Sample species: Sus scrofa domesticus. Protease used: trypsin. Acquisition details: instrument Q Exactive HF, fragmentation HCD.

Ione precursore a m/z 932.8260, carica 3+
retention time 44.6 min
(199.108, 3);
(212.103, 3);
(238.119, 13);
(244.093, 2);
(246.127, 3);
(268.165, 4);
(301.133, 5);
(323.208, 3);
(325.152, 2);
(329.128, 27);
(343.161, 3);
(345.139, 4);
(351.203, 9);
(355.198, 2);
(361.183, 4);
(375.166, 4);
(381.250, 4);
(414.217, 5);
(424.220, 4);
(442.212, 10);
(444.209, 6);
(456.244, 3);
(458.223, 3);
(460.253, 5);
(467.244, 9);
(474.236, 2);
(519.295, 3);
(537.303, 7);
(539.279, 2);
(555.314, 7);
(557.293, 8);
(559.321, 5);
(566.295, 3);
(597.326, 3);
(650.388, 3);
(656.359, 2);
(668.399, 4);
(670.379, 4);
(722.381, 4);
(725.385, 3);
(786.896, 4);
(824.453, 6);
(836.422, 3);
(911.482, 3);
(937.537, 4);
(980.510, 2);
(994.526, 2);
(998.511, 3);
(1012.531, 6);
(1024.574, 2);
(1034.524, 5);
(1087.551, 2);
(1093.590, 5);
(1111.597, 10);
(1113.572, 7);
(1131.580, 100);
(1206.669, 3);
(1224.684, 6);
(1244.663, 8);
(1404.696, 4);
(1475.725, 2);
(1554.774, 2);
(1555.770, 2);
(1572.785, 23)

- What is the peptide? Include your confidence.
  LSSPAVITDQVIPAC[+57.0215]LPTPNYVVADR
Assignment confidence: confident

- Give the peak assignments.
  int PT at 199.108 | int PN at 212.103 | int DQ at 244.093 | int PAV at 268.165 | int PAC[+57.0215] at 329.128 | int DQV at 343.161 | int TDQ at 345.139 | int SPAV at 355.198 | y(3) at 361.183 | int PNY at 375.166 | int PAVI at 381.250 | int IPAC[+57.0215] at 442.212 | int TDQV at 444.209 | b(5) at 456.244 | int ITDQ at 458.223 | y(4) at 460.253 | y(8)^2 at 467.244 | int PNYV at 474.236 | b(6)-18 at 537.303 | b(6) at 555.314 | y(10)-18^2 at 557.293 | y(5) at 559.321 | y(10)^2 at 566.295 | int PAVITD at 597.326 | b(7)-18 at 650.388 | b(7) at 668.399 | y(6) at 722.381 | y(14)^2 at 786.896 | y(7) at 836.422 | b(10)-18 at 994.526 | b(10) at 1012.531 | y(9) at 1034.524 | b(11)-18 at 1093.590 | b(11) at 1111.597 | y(10)-18 at 1113.572 | y(10) at 1131.580 | b(12)-18 at 1206.669 | b(12) at 1224.684 | y(11) at 1244.663 | y(12) at 1404.696 | y(13) at 1475.725 | y(14)-18 at 1554.774 | y(14)-17 at 1555.770 | y(14) at 1572.785